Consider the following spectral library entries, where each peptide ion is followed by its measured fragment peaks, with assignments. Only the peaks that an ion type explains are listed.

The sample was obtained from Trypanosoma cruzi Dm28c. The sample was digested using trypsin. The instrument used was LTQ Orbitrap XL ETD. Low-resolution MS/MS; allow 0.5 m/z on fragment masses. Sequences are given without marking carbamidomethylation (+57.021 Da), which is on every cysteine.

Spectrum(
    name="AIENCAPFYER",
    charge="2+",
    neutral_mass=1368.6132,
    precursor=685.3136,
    data={304.2: (7, "y2+"), 428.1: (4, "b4+"), 467.2: (9, "y3+"), 571.2: (8, "b5-NH3+"), 588.2: (12, "b5+"), 589.3: (4, "b5+ isotope"), 593.3: (10, "y9++"), 614.3: (6, "y4+"), 631.3: (4, "a6+"), 642.2: (17, "b6-NH3+"), 659.4: (5, "b6+"), 711.3: (100, "y5+"), 712.3: (33, "y5+ isotope"), 782.3: (53, "y6+"), 783.3: (17, "y6+ isotope"), 942.3: (18, "y7+"), 943.4: (8, "y7+ isotope"), 1056.4: (18, "y8+"), 1057.4: (8, "y8+ isotope"), 1168.4: (3, "y9-NH3+"), 1185.5: (10, "y9+"), 1186.5: (4, "y9+ isotope")}
)
Estimated confidence: near certain, 99%

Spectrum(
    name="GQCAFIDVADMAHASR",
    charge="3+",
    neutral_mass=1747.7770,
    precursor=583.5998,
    data={185.9: (3, "b2+"), 329.1: (2, "b3-NH3+"), 333.2: (2, "y3+"), 346.1: (6, "b3+"), 429.7: (3, "y8++"), 470.2: (4, "y4+"), 479.3: (5, "y9++"), 521.9: (13, "y14+++"), 536.8: (17, "y10++"), 541.2: (4, "y5+"), 547.2: (5, "b5-NH3+"), 593.4: (15, "y11++"), 660.1: (2, "b6-NH3+"), 666.9: (39, "y12++"), 672.2: (4, "y6+"), 702.4: (43, "y13++"), 782.5: (100, "y14++"), 787.3: (3, "y7+"), 858.3: (2, "y8+")}
)
Estimated confidence: near certain, 99%

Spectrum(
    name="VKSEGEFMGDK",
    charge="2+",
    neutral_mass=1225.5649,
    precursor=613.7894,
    data={228.1: (8, "b2+"), 244.1: (4, "y2-H2O+"), 297.2: (3, "b3-H2O+"), 319.2: (3, "y3+"), 426.3: (3, "b4-H2O+"), 450.1: (5, "y4+"), 555.4: (17, "y10-H2O++"), 564.4: (47, "y10++"), 579.3: (12, "y5-H2O+"), 783.3: (19, "y7+"), 784.4: (9, "y7+ isotope"), 912.4: (14, "y8+"), 913.3: (8, "y8+ isotope"), 981.3: (11, "y9-H2O+"), 999.4: (100, "y9+"), 1000.4: (46, "y9+ isotope"), 1080.4: (7, "b10+"), 1081.4: (5, "b10+ isotope")}
)
Estimated confidence: near certain, 99%